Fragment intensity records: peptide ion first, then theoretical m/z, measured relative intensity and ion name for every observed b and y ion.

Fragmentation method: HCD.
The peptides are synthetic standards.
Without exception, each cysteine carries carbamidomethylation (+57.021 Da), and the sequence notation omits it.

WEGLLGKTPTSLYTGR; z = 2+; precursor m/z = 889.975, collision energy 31
175.119=6 (y1)
232.140=4 (y2)
316.129=25 (b2)
333.188=6 (y3)
373.151=54 (b3)
447.738=2 (y8 2+)
486.235=18 (b4)
496.251=7 (y4)
562.309=2 (y10 2+)
590.820=4 (y11 2+)
599.319=7 (b5)
609.336=4 (y5)
647.362=6 (y12 2+)
656.340=3 (b6)
696.367=6 (y6)
703.904=2 (y13 2+)
732.414=18 (y14 2+)
784.435=5 (b7)
796.936=8 (y15 2+)
797.415=8 (y7)
885.483=13 (b8)
894.468=100 (y8)
995.516=64 (y9)
1123.611=18 (y10)
1180.632=85 (y11)
1293.716=38 (y12)
1406.800=3 (y13)
1463.822=10 (y14)
1592.864=1 (y15)

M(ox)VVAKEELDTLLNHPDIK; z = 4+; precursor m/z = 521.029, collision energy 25
147.113=9 (y1)
247.111=21 (b2)
260.197=79 (y2)
346.180=8 (b3)
418.735=6 (y7 2+)
458.744=2 (b8 2+)
472.277=13 (y4)
475.277=6 (y8 2+)
516.258=8 (b9 2+)
525.801=11 (y9 2+)
555.633=9 (y14 3+)
566.781=9 (b10 2+)
579.312=34 (y15 3+)
583.314=23 (y10 2+)
607.973=25 (b16 3+)
609.336=4 (y5)
612.335=100 (y16 3+)
623.323=4 (b11 2+)
639.856=11 (y11 2+)
645.358=15 (y17 3+)
704.378=4 (y12 2+)
723.378=8 (y6)
768.899=8 (y13 2+)
803.397=6 (b7)
832.946=4 (y14 2+)
836.462=4 (y7)
868.465=4 (y15 2+)

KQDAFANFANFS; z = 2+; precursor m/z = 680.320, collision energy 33
106.050=5 (y1)
253.118=93 (y2)
257.161=12 (b2)
331.169=5 (b6 2+)
367.161=11 (y3)
372.188=15 (b3)
388.190=18 (b7 2+)
443.225=22 (b4)
461.725=38 (b8 2+)
497.243=7 (b9 2+)
554.265=7 (b10 2+)
590.293=43 (b5)
627.799=18 (b11 2+)
661.330=39 (b6)
775.373=100 (b7)
922.442=52 (b8)
993.479=39 (b9)
1107.522=50 (b10)

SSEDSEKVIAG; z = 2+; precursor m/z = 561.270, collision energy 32
147.076=100 (y2)
175.071=32 (b2)
260.160=7 (y3)
304.114=4 (b3)
382.159=3 (b7 2+)
419.141=10 (b4)
431.693=4 (b8 2+)
474.238=6 (y9 2+)
487.324=8 (y5)
506.173=5 (b5)
616.366=5 (y6)
635.216=14 (b6)
703.398=11 (y7)
763.310=24 (b7)
818.425=15 (y8)
862.379=86 (b8)
947.468=11 (y9)
975.463=31 (b9)

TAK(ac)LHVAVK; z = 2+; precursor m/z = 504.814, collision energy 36
147.113=100 (y1)
173.092=28 (b2)
246.181=15 (y2)
297.174=3 (b5 2+)
317.218=33 (y3)
343.198=39 (b3)
346.708=4 (b6 2+)
382.227=3 (b7 2+)
416.287=23 (y4)
418.771=23 (y7 2+)
454.290=18 (y8 2+)
456.282=4 (b4)
553.346=42 (y5)
593.341=22 (b5)
666.430=45 (y6)
692.409=19 (b6)
763.446=22 (b7)
836.535=32 (y7)
862.515=3 (b8)
907.572=8 (y8)

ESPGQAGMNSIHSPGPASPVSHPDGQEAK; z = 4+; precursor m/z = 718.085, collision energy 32
147.113=16 (y1)
217.082=14 (b2)
218.150=36 (y2)
372.680=7 (y7 2+)
441.209=9 (y8 2+)
473.900=5 (y14 3+)
484.725=9 (y9 2+)
499.215=5 (b5)
525.258=16 (y16 3+)
532.273=23 (y5)
554.269=5 (y17 3+)
570.252=5 (b6)
582.786=25 (y11 2+)
599.955=11 (y18 3+)
626.302=18 (y12 2+)
637.650=2 (y19 3+)
647.299=7 (y6)
661.820=2 (y13 2+)
704.675=9 (y21 3+)
709.329=9 (b22 3+)
710.347=20 (y14 2+)
738.857=18 (y15 2+)
744.352=84 (y7)
748.355=9 (y22 3+)
767.362=45 (y23 3+)
787.384=100 (y16 2+)
791.041=50 (y24 3+)
830.900=34 (y17 2+)
833.728=2 (y25 3+)
841.715=2 (b26 3+)
852.735=23 (y26 3+)
881.411=14 (y8)
885.086=16 (y27 3+)
899.429=23 (y18 2+)
955.971=7 (y19 2+)
968.443=16 (y9)
999.487=2 (y20 2+)
1056.509=5 (y21 2+)
1063.490=5 (b22 2+)
1067.512=5 (y10)
1150.540=2 (y23 2+)
1164.564=20 (y11)
1186.058=2 (y24 2+)
1251.596=7 (y12)
1573.760=5 (y16)

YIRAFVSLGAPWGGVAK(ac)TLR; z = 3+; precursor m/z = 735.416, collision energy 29
175.119=7 (y1)
288.203=4 (y2)
389.251=3 (y3)
504.293=4 (b4)
515.296=3 (y9 2+)
559.356=8 (y4)
563.822=100 (y10 2+)
599.341=6 (y11 2+)
630.393=20 (y5)
709.883=6 (b13 2+)
750.430=7 (b6)
786.483=24 (y7)
837.462=9 (b7)
843.505=91 (y8)
908.499=7 (b17 2+)
950.546=7 (b8)
1007.567=18 (b9)
1029.584=35 (y9)
1078.604=97 (b10)
1126.637=58 (y10)
1254.695=4 (y12)

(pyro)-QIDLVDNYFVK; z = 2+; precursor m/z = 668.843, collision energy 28
147.113=13 (y1)
225.123=6 (b2)
246.181=9 (y2)
340.150=24 (b3)
393.250=11 (y3)
442.729=1 (y7 2+)
453.234=40 (b4)
499.271=2 (y8 2+)
552.303=10 (b5)
556.313=6 (y4)
667.330=1 (b6)
670.356=13 (y5)
781.373=1 (b7)
785.383=100 (y6)
884.451=69 (y7)
944.436=9 (b8)
997.535=5 (y8)
1112.562=2 (y9)

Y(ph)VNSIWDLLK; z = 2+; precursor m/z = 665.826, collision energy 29
147.113=13 (y1)
260.197=13 (y2)
343.105=28 (b2)
373.281=12 (y3)
457.148=9 (b3)
488.308=20 (y4)
544.180=15 (b4)
674.387=84 (y5)
787.471=27 (y6)
843.344=2 (b6)
874.503=47 (y7)
958.371=1 (b7)
988.546=100 (y8)
1087.615=4 (y9)
1184.539=1 (b9)

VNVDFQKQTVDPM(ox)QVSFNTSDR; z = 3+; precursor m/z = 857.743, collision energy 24
175.119=3 (y1)
214.119=19 (b2)
313.187=5 (b3)
377.178=3 (y3)
428.214=4 (b4)
478.226=3 (y4)
527.252=1 (y9 2+)
530.775=3 (b9 2+)
575.282=2 (b5)
592.269=7 (y5)
600.769=2 (y10 2+)
637.822=6 (b11 2+)
649.296=100 (y11 2+)
703.341=5 (b6)
706.809=14 (y12 2+)
739.337=10 (y6)
756.343=1 (y13 2+)
759.867=4 (b13 2+)
806.867=1 (y14 2+)
823.896=7 (b14 2+)
826.369=47 (y7)
831.436=3 (b7)
873.430=8 (b15 2+)
925.437=18 (y8)
934.944=4 (y16 2+)
959.495=4 (b8)
990.480=2 (b17 2+)
998.973=2 (y17 2+)
1053.496=12 (y9)
1060.542=5 (b9)
1072.507=4 (y18 2+)
1098.026=1 (b19 2+)
1130.021=9 (y19 2+)
1159.611=12 (b10)
1179.555=6 (y20 2+)
1200.531=2 (y10)
1236.577=2 (y21 2+)
1274.638=34 (b11)
1297.584=12 (y11)
1412.611=6 (y12)

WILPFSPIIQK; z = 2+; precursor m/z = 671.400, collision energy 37
147.113=8 (y1)
275.171=21 (y2)
299.700=1 (y5 2+)
300.171=100 (b2)
388.255=31 (y3)
413.255=6 (b3)
465.276=18 (y8 2+)
501.340=3 (y4)
598.392=62 (y5)
685.424=35 (y6)
832.493=17 (y7)
929.545=50 (y8)
1042.630=15 (y9)

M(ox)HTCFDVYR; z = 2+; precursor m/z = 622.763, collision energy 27
175.119=11 (y1)
285.102=71 (b2)
338.182=8 (y2)
386.149=13 (b3)
437.251=27 (y3)
546.180=3 (b4)
549.245=29 (y8 2+)
552.278=7 (y4)
693.248=2 (b5)
699.346=12 (y5)
808.275=13 (b6)
859.377=44 (y6)
907.344=6 (b7)
960.424=100 (y7)
1070.407=3 (b8)
1097.483=9 (y8)